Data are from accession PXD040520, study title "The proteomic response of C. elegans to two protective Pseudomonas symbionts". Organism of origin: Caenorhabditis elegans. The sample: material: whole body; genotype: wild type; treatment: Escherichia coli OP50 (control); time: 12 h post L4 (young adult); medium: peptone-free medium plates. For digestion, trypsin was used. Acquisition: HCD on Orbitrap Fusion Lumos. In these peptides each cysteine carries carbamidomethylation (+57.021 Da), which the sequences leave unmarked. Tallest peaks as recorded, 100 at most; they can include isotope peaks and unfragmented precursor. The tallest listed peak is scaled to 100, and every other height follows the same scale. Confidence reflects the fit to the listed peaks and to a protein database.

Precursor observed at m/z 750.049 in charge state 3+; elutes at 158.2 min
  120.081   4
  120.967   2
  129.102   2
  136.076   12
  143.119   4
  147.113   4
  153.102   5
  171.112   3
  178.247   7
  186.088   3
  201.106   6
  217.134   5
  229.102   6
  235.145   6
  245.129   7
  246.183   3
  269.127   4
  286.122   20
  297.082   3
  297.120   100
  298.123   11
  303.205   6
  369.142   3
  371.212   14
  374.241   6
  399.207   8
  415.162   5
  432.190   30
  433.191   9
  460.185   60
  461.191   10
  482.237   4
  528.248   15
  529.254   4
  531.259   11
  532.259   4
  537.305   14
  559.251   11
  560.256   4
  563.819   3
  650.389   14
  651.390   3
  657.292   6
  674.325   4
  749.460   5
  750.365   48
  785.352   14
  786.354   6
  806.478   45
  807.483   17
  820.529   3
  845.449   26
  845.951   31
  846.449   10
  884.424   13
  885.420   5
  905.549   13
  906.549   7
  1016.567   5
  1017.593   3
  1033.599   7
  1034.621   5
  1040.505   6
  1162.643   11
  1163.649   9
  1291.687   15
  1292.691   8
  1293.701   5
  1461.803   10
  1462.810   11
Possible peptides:
1. (pyro)-QGQYVPMGIEEQVGVIYAGVK 0.99
Theoretical neutral mass: 2247.1246 Da
Share of listed intensity explained: 78%
Backbone bonds with an ion: 15 of 20
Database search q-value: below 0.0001
Taxon: Caenorhabditis elegans
Neutral mass: 2247.125 Da
Order taken from the database: Q1-Q3, P6-M7, G8-I9, G14-V15
Assignments:
  297.120 b3
  460.185 b4
  806.478 y8
  845.951 y16^2+ iso1
  432.190 a4
  845.449 y16^2+
  286.122 int PMG
  807.483 y8 iso1
  1291.687 y12
  528.248 int PMGIE
  537.305 y5
  650.389 y6
  905.549 y9
  136.076 imm Y
  298.123 b3 iso1
  559.251 b5
  1462.810 y14 iso1
  531.259 a5
  1162.643 y11
  846.449 y16^2+ iso2
  1461.803 y14
  461.191 b4 iso1
  433.191 a4 iso1
  1163.649 y11 iso1
  1292.691 y12 iso1
  399.207 int PMGI
  1033.599 y10
  906.549 y9 iso1
  229.102 int PM
  201.106 int PM-CO
  374.241 y4
  657.292 int PMGIEE
  303.205 y3
  1293.701 y12 iso2
  1016.567 y10-NH3
  532.259 a5 iso1
  147.113 y1
  143.119 int GI-CO
  560.256 b5 iso1
  269.127 a3
  529.254 int PMGIE iso1
  651.390 y6 iso1
  186.088 int GQ
  171.112 int GI
  246.183 y2
  129.102 y1-H2O